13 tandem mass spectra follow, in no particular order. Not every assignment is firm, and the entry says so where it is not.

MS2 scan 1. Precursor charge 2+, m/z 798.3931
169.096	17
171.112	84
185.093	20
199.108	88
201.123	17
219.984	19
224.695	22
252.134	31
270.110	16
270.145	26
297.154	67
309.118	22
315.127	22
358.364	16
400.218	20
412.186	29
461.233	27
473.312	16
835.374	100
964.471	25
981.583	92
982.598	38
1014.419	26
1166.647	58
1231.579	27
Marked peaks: none made
Suggested sequence: not identified

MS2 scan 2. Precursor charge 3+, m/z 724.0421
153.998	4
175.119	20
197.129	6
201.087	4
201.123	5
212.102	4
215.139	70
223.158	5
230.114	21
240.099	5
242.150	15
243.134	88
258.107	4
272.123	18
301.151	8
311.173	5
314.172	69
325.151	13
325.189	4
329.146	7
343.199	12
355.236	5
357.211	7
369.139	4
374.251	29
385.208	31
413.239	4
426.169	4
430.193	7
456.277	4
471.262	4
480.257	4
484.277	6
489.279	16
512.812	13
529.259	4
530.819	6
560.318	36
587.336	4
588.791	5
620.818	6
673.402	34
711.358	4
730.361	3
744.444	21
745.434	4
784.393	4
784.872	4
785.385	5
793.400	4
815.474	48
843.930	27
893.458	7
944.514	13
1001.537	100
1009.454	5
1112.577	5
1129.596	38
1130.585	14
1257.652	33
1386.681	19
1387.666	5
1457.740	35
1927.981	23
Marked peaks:
175.119: y1
1386.681: y11
1457.740: y12
793.400: y13 2+
893.458: y15 2+
1927.981: y17
243.134: b2
314.172: b3
385.208: b4
784.393: y13-H2O 2+
215.139: a2
357.211: a4
272.123: internal-EAA
Suggested sequence: LEAAAEKAAEDQSFQLHRR
Assignment confidence: 65%

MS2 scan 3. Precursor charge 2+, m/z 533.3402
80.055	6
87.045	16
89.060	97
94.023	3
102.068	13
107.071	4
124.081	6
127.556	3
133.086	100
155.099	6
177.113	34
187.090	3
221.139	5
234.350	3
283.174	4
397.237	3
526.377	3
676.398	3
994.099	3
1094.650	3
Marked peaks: none made
Suggested sequence: unknown

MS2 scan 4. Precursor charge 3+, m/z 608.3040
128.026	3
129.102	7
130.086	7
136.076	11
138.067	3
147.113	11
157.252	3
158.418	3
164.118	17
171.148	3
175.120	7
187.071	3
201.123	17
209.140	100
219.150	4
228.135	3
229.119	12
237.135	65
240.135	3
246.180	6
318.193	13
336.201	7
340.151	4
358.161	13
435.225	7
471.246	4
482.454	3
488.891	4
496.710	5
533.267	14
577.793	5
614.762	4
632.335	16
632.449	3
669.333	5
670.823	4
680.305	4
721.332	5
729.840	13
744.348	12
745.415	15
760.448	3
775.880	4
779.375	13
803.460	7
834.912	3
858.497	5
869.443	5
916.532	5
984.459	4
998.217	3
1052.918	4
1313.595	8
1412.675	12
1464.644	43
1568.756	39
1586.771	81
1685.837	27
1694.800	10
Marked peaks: none made
Suggested sequence: none found

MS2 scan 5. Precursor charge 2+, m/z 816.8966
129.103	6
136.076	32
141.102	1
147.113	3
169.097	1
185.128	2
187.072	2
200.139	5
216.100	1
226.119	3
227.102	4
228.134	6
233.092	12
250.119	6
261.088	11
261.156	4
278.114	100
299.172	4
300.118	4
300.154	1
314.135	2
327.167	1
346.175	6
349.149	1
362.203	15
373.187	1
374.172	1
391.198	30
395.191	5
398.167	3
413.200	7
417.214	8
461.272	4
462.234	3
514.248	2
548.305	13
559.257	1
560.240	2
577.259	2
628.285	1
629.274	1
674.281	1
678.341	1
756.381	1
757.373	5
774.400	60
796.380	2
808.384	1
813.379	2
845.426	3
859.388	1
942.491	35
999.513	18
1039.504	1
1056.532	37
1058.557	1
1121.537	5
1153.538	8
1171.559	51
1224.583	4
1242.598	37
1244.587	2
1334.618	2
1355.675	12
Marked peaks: none made
Suggested sequence: not identified

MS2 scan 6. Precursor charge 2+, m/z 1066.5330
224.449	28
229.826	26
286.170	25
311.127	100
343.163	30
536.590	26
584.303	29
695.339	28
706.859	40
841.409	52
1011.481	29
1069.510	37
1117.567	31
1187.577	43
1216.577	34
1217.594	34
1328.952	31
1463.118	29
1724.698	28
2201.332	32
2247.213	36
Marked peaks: none made
Suggested sequence: unknown

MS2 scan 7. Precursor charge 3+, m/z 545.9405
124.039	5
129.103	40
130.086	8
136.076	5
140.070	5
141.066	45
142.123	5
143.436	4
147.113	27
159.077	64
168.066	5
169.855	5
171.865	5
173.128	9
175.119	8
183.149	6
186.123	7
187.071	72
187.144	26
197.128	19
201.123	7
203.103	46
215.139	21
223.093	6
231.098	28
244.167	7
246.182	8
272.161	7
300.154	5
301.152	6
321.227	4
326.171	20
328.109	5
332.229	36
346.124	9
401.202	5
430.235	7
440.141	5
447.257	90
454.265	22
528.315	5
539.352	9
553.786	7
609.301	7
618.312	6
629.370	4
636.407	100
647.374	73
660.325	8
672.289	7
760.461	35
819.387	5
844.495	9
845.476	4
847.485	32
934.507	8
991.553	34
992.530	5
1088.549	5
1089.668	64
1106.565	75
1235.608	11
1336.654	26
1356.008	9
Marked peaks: none made
Suggested sequence: unidentified

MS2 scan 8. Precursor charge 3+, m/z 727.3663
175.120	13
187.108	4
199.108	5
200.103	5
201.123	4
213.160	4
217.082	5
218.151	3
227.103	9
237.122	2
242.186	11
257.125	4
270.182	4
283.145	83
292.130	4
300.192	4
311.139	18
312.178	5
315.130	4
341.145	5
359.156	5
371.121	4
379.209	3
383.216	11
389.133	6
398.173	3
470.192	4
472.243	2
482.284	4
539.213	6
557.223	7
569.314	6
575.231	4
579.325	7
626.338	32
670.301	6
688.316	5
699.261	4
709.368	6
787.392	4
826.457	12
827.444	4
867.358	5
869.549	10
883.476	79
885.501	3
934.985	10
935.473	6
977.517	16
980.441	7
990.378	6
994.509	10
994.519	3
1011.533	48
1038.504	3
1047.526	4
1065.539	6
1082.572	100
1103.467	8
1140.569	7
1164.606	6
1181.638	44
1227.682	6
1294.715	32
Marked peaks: none made
Suggested sequence: unassigned

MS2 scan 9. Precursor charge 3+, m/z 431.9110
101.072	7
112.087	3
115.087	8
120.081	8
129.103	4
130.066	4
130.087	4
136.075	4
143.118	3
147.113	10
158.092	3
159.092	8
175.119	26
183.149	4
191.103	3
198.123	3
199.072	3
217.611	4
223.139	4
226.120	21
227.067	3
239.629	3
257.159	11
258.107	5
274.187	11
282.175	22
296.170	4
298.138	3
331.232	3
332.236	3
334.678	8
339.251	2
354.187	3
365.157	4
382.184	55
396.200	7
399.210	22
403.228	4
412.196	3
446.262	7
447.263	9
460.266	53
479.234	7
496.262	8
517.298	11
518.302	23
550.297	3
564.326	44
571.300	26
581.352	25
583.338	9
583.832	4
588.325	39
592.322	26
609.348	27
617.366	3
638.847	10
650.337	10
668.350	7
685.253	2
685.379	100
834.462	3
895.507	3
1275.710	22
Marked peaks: none made
Suggested sequence: unassigned

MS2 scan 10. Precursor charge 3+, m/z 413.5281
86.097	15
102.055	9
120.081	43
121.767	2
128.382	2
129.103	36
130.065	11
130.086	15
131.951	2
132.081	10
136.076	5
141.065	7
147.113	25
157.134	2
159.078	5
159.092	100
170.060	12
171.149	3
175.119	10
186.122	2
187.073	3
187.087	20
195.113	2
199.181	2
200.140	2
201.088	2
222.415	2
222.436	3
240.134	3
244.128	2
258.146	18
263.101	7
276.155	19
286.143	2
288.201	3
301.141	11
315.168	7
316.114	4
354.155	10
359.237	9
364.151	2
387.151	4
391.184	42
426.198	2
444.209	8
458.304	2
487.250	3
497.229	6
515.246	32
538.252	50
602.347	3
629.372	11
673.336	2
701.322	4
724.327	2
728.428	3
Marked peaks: none made
Suggested sequence: unassigned

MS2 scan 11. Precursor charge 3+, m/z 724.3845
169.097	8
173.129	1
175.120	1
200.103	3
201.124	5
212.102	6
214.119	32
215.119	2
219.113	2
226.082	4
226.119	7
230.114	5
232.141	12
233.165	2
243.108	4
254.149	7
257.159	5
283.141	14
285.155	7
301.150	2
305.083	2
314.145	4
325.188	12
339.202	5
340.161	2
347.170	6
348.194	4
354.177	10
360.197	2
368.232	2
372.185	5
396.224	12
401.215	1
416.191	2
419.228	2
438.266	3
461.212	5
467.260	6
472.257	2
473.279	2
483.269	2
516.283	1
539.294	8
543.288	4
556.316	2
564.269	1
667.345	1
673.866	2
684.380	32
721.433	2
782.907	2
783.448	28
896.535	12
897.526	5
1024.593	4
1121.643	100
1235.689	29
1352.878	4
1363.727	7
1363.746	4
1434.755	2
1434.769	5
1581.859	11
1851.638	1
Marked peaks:
169.097: b2
283.141: b3
354.177: b4
483.269: b9 2+
564.269: y5-NH3
Suggested sequence: APNAPTTRRFVIHESPYSK
Assignment confidence: 30%

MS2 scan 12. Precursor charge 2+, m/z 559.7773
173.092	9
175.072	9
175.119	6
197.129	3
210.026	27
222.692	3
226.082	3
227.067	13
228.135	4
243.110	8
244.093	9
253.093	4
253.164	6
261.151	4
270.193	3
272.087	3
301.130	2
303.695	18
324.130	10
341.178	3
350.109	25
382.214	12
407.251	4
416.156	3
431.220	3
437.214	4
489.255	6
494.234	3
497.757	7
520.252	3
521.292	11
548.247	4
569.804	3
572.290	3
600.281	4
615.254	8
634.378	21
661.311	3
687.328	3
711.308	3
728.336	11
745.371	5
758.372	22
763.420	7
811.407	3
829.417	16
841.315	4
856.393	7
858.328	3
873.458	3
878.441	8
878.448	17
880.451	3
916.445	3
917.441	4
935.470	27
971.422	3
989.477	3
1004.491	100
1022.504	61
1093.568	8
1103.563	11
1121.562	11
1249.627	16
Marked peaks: none made
Suggested sequence: no confident match

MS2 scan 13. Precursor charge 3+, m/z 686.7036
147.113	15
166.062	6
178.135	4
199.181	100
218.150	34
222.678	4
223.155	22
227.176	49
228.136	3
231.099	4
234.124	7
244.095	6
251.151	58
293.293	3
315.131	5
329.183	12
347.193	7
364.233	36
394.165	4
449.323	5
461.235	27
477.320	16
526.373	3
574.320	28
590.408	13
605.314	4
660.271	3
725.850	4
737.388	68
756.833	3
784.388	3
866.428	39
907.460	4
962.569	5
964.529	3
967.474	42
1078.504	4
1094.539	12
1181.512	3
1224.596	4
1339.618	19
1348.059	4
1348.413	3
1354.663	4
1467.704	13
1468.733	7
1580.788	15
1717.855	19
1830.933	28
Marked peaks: none made
Suggested sequence: none found

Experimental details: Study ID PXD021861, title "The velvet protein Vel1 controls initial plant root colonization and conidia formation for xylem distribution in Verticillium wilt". The sample was taken from Verticillium dahliae JR2. The proteins were cleaved with trypsin. Acquired on Q Exactive HF. Fragment peaks have been charge-reduced to 1+ wherever their charge could be determined.